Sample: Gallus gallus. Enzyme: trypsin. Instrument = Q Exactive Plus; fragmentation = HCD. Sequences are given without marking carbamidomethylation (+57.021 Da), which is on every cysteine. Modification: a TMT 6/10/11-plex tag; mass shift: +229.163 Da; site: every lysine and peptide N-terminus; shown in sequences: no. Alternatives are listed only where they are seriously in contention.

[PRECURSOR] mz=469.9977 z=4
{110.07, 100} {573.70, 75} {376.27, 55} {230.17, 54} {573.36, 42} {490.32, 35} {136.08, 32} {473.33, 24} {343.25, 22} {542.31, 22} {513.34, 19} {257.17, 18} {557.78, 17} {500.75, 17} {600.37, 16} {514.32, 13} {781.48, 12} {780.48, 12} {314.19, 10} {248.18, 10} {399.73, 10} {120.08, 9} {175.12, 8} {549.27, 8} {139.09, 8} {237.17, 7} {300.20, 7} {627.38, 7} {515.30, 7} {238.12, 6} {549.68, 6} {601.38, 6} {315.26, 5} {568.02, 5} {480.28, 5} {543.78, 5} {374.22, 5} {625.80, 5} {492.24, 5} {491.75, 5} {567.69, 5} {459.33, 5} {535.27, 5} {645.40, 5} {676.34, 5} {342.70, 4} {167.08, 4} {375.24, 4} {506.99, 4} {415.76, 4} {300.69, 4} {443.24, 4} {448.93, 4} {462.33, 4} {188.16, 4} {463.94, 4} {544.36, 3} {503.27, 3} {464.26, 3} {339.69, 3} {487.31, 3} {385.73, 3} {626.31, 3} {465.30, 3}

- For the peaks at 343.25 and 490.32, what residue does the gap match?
  They sit 147.07 apart, and that matches phenylalanine (F) (residue mass 147.07).

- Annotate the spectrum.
  110.07 -> imm(H); 120.08 -> imm(F); 136.08 -> imm(Y); 230.17 -> tag ion; 257.17 -> y2^2; 300.69 -> y3^2; 314.19 -> b3^2; 315.26 -> a1; 342.70 -> b4^2; 343.25 -> b1; 376.27 -> y1; 399.73 -> b5^2; 443.24 -> b6^2; 462.33 -> a2; 490.32 -> b2; 491.75 -> b7-18^2; 492.24 -> b7-17^2; 500.75 -> b7^2; 513.34 -> y2; 549.27 -> b8-17^2; 557.78 -> b8^2; 600.37 -> y3; 625.80 -> y9^2; 627.38 -> b3

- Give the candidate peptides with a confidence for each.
  1. IFHGNSDNYSHK, probability 99%

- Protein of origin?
  Milk fat globule EGF and factor V/VIII domain containing (MFGE8, E1C0K5), residues 428 to 439.

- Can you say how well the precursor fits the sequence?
  Error in ppm: -0.9 (calculated m/z 469.9981).

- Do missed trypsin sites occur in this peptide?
  No.

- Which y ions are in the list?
  y1, y2, y3 and y9.